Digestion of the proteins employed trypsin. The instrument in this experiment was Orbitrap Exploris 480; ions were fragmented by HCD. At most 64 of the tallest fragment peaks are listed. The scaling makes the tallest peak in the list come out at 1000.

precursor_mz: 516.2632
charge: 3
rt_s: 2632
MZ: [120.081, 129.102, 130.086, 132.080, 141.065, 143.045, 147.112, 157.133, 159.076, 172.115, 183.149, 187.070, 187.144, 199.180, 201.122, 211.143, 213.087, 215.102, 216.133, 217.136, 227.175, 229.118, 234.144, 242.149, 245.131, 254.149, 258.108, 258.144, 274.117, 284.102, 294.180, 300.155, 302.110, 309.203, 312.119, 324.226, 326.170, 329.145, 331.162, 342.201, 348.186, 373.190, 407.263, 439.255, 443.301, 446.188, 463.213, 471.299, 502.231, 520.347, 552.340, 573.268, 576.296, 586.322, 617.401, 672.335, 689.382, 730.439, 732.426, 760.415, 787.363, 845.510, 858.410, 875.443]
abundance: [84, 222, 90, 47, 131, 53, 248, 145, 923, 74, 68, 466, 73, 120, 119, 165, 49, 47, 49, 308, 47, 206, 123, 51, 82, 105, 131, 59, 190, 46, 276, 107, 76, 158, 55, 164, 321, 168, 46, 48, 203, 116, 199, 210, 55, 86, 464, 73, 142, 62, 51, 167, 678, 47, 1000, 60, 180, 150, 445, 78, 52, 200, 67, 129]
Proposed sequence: MIQEAVDALIDNSK
Estimated confidence: confident, 99%
Modifications: none
Monoisotopic mass: 1545.7709 Da
Precursor mass error: -2.0 ppm
Share of listed intensity explained: 34%
Cleavages seen: 12 of 13
Observed mass: 1545.768 Da
Peak labels:
mz,ion
576.296,y5
463.213,y4
217.136,a2
147.112,y1
129.102,y1-H2O
348.186,y3
689.382,y6
329.145,int(QEA)
573.268,b5
502.231,b4
875.443,y8
234.144,y2
373.190,b3
130.086,y1-NH3
446.188,y4-NH3
245.131,b2
760.415,y7
672.335,b6
787.363,b7
216.133,y2-H2O
342.201,int(LID)
331.162,y3-NH3
Likely interfering peptide: DAIDPLLFK [z=2] - b2 187.070, y2 294.180, b3 300.155, y3 407.263, y4 520.347, y5 617.401, y6 732.426, y7 845.510